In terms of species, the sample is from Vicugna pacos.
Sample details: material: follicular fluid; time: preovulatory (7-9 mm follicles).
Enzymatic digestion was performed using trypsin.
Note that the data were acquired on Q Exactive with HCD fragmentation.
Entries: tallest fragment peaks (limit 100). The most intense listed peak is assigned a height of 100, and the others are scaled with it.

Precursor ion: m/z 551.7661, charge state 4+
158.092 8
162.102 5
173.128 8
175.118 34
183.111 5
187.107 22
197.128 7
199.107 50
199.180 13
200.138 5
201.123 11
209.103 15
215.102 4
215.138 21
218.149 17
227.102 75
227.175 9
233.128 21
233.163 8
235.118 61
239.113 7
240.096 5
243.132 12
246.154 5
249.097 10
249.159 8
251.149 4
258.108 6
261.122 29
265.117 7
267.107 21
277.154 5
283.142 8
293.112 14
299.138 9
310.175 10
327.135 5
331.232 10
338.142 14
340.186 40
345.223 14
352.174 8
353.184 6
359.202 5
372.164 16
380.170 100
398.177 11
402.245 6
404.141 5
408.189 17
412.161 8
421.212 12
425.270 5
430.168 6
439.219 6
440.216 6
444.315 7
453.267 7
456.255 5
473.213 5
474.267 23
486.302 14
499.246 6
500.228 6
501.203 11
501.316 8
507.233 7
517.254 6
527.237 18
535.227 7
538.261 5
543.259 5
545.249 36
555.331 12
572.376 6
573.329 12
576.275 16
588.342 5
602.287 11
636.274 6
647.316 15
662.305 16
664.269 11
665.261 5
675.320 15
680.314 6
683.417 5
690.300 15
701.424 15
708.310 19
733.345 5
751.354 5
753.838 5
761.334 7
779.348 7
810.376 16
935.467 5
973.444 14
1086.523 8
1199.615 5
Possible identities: {"HPYFYAPELLYYAHQ[+0.9840]YK": 0.99}
PTMs: deamidation on Q15
Monoisotopic mass: 2203.0415 Da
Backbone bonds with an ion: 13 of 16
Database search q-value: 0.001
Protein: Albumin (ALB, A0A6I9IHM8)
Organism: Vicugna pacos
Neutral mass: 2203.035 Da
Labelled peaks: y2 at 310.175; y3 at 439.219; y4 at 576.275; y5 at 647.316; y6 at 810.376; y7 at 973.444; y8 at 1086.523; y9 at 1199.615; b2 at 235.118; b3 at 398.177; b4 at 545.249; b5 at 708.310; b6 at 779.348; b3-H2O at 380.170; b4-H2O at 527.237; b5-H2O at 690.300; b6-H2O at 761.334; a4 at 517.254; a5 at 680.314; a6 at 751.354; internal-AHQ[+0.9840] at 338.142; internal-PEL at 340.186; internal-YAH at 372.164; internal-PYF at 408.189; internal-HQ[+0.9840]Y at 430.168; internal-LYY at 440.216; internal-PELL at 453.267; internal-YYAH at 535.227